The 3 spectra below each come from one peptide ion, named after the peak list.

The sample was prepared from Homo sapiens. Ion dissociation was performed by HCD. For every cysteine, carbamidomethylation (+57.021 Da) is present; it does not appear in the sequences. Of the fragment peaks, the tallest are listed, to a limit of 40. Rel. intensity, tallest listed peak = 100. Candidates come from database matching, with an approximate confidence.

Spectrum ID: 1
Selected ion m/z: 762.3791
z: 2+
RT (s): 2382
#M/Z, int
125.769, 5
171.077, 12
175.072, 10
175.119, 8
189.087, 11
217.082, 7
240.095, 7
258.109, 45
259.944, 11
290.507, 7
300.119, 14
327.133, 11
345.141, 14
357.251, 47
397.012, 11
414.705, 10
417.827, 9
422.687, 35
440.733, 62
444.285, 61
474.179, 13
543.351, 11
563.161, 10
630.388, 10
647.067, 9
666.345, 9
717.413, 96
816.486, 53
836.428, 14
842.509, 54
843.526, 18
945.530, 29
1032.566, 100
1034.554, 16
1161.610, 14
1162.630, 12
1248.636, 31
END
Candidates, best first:
  SSTSESEVSSVSPLK, probability 0.99
Observed mass: 1522.744 Da
Annotation: int(ST-H2O) 171.077, b2 175.072, int(ST) 189.087, int(SE) 217.082, b3-H2O 258.109, b4-H2O 345.141, y3 357.251, y4 444.285, b5-H2O 474.179, y5 543.351, y6 630.388, y13-H2O²⁺ 666.345, y7 717.413, y8 816.486, y9 945.530, y10 1032.566, y11 1161.610, y12 1248.636

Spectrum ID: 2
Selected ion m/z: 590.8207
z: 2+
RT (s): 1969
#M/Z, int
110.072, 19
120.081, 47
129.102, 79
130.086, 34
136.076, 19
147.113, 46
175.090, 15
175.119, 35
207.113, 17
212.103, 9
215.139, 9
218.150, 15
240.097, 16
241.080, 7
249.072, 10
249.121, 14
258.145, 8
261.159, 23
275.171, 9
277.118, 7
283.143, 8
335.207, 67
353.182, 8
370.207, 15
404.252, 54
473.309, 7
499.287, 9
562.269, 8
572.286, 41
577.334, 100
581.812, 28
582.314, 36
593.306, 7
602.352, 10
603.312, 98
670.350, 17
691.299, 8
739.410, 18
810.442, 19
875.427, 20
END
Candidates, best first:
  QELAHELAAAK, probability 0.99
Observed mass: 1179.627 Da
Annotation: H immonium 110.072, y1-H2O 129.102, y1-NH3 130.086, y1 147.113, y2 218.150, b2-H2O 240.097, b2-NH3 241.080, b3-H2O 353.182, y7²⁺ 370.207, y5 473.309, b5-NH3 562.269, prec-H2O²⁺ 581.812, prec-H2O²⁺ 13C 582.314, y6 602.352, b6-NH3 691.299, y7 739.410, y8 810.442, b8-NH3 875.427

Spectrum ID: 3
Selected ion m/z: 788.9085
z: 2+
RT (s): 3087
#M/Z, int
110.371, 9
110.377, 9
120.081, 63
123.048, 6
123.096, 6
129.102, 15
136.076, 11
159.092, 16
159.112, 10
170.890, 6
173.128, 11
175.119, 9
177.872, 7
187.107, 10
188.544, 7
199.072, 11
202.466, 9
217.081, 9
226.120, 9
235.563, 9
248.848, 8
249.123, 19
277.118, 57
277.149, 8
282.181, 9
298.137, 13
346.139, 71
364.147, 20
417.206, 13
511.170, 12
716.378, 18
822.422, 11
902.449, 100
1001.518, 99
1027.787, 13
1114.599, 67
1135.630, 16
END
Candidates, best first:
  FESVLVDAFSHVAR, probability 0.99
Observed mass: 1575.802 Da
Annotation: F immonium 120.081, int(SV-CO) 159.112, y1 175.119, int(SV) 187.107, int(ES-H2O) 199.072, int(ES) 217.081, a2 249.123, b2 277.118, b3-H2O 346.139, b3 364.147, y6 716.378, y8 902.449, y9 1001.518, y10 1114.599